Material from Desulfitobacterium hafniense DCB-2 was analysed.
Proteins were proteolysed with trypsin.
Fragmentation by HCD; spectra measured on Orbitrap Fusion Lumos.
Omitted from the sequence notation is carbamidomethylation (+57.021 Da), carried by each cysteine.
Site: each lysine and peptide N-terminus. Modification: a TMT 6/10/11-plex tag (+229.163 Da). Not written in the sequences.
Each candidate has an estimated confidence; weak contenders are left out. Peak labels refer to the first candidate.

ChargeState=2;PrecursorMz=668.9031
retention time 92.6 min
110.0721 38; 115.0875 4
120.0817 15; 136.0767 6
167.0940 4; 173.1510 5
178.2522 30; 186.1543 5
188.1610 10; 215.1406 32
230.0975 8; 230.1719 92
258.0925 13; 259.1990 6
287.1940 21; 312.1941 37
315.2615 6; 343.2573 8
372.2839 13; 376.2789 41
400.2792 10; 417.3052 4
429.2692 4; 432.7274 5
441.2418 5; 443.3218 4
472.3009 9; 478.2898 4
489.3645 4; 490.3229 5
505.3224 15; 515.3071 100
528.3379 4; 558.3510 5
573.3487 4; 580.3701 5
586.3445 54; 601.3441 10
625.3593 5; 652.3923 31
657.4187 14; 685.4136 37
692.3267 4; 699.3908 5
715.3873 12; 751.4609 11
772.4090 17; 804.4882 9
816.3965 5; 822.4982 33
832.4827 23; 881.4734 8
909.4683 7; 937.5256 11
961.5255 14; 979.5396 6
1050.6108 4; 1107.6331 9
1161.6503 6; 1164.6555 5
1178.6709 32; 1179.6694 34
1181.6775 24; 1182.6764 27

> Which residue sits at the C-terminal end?
K = lysine.

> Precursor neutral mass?
1335.792 Da = 2 × (m/z − 1.00728).

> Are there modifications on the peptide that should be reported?
Yes, the peptide carries deamidation on Q7.

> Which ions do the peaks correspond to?
376.2789 is y1 +K, 505.3224 is y2 +Q(deam), 652.3923 is y3 +F, 751.4609 is y4 +V, 822.4982 is y5 +A, 937.5256 is y6 +D, 1050.6108 is y7 +L, 287.1940 is b1 +G, 400.2792 is b2 +L, 515.3071 is b3 +D, 586.3445 is b4 +A, 685.4136 is b5 +V, 832.4827 is b6 +F, 961.5255 is b7 +Q(deam), 259.1990 is a1, 372.2839 is a2, 558.3510 is a4, 657.4187 is a5, 804.4882 is a6, 120.0817 is imm. F, 230.1719 is cleaved tag

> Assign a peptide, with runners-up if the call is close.
GLDAVFQ(deam)K
Assignment confidence: 99%
Close rivals: none close

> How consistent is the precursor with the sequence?
Compared with the calculated m/z (668.8975), the error amounts to +8.4 ppm.

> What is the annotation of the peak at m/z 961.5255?
The ion observed at m/z 961.5255 is b7. It represents the first 7 residues (GLDAVFQ), charge 1+.